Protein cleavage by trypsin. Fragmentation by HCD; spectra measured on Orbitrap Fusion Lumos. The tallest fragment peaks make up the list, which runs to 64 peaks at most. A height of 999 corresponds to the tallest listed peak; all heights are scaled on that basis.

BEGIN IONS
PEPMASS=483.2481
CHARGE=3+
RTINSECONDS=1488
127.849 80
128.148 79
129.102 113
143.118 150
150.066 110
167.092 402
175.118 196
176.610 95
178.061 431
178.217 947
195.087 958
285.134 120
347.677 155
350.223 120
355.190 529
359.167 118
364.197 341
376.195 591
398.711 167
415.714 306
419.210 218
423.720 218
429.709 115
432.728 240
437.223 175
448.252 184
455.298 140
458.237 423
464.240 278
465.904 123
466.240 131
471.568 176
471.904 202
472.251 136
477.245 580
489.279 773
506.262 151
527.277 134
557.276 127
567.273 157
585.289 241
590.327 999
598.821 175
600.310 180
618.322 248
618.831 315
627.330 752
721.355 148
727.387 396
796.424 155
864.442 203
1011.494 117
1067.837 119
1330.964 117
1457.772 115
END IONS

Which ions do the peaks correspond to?
175.118 = y1 +R, 376.195 = y4 +GGS, 489.279 = y5 +I, 590.327 = y6 +T, 727.387 = y7 +H, 364.197 = y7(2+), 864.442 = y8 +H, 432.728 = y8(2+), 506.262 = y9(2+) +F, 627.330 = y10(2+) +K(+114.04), 464.240 = y11(3+) +H, 195.087 = b2 +GH, 437.223 = b3 +K(+114.04), 721.355 = b5 +FH, 429.709 = b6(2+) +H, 359.167 = y4-NH3, 472.251 = y5-NH3, 355.190 = y7-H2O(2+), 423.720 = y8-H2O(2+), 618.322 = y10-H2O(2+), 419.210 = b3-H2O, 567.273 = b4-NH3, 585.289 = b10-NH3(2+), 167.092 = a2, 477.245 = precursor-H2O(3+), 285.134 = internal-FH, 527.277 = internal-HK(+114.04)F

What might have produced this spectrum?
1) GHK(+114.04)FHHTIGGSR (99%)